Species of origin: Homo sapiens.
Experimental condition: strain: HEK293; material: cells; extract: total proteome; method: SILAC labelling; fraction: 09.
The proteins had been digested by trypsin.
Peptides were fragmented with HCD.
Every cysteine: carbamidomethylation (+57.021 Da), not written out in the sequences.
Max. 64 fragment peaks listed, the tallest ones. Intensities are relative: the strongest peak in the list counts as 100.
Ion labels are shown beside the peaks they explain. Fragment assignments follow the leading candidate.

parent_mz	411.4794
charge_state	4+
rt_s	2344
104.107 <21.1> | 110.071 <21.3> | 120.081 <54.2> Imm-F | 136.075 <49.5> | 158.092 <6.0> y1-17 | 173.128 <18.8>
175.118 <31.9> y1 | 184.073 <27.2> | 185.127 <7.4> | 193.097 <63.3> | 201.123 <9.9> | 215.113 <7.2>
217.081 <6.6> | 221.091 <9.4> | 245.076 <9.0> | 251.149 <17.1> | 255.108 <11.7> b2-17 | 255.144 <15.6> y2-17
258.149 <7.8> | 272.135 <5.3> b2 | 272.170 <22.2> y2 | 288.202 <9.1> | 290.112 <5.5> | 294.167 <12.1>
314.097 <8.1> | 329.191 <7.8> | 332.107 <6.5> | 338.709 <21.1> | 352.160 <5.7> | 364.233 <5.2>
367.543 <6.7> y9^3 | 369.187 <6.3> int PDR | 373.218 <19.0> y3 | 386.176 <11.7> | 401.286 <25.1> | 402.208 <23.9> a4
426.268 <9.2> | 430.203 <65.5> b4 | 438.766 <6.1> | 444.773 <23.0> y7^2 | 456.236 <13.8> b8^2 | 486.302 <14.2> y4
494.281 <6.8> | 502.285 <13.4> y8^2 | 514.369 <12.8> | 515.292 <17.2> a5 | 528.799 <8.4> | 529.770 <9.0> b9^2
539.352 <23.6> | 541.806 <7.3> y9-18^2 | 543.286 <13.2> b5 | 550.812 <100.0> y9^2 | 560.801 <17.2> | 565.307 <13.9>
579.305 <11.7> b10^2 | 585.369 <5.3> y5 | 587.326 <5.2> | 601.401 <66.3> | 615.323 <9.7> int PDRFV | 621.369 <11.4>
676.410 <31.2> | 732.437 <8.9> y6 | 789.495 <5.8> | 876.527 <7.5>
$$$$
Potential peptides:
1) DRGTLPDRFVITPR	high, 99%
PTMs: none | From protein: Nuclear envelope pore membrane protein POM 121C (POM121C, A8CG34) | Protein positions: 193-206 | Protein's organism: Homo sapiens | Measured neutral mass: 1641.888 Da | Stretches of unproven order: D1-R2, G3-T4